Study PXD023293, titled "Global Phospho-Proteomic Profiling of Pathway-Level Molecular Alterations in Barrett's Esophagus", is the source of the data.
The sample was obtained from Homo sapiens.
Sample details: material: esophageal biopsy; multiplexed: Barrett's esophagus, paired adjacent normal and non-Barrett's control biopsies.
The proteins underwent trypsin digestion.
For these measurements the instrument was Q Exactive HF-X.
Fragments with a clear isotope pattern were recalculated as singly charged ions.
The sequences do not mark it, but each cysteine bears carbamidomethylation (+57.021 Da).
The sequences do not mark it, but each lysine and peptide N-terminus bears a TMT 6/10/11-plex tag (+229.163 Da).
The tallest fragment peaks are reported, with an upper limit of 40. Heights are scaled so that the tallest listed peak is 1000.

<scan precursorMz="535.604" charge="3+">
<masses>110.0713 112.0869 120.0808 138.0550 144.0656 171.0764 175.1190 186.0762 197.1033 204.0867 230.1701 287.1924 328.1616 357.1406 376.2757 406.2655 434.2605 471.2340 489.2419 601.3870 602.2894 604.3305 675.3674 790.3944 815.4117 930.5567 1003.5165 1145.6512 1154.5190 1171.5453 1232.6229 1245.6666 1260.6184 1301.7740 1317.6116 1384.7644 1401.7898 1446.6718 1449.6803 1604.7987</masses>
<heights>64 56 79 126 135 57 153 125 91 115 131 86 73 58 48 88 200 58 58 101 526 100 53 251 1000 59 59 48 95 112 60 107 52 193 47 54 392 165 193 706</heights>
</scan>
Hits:
  GFP(+15.99)GADGRP(+15.99)GSP(+15.99)GR [0.75]
Explained peaks:
112.0869  imm. R-NH3
120.0808  imm. F
171.0764  int(P(+15.99)G)
175.1190  y1
230.1701  whole tag
287.1924  b1
328.1616  y3-NH3
357.1406  int(P(+15.99)GAD)
406.2655  a2
434.2605  b2
471.2340  y5-H2O
489.2419  y5
602.2894  y6
604.3305  b4
675.3674  b5
790.3944  b6
815.4117  y8
1003.5165  b8
1154.5190  y12-NH3
1171.5453  y12
1232.6229  a11
1260.6184  b11
1604.7987  precursor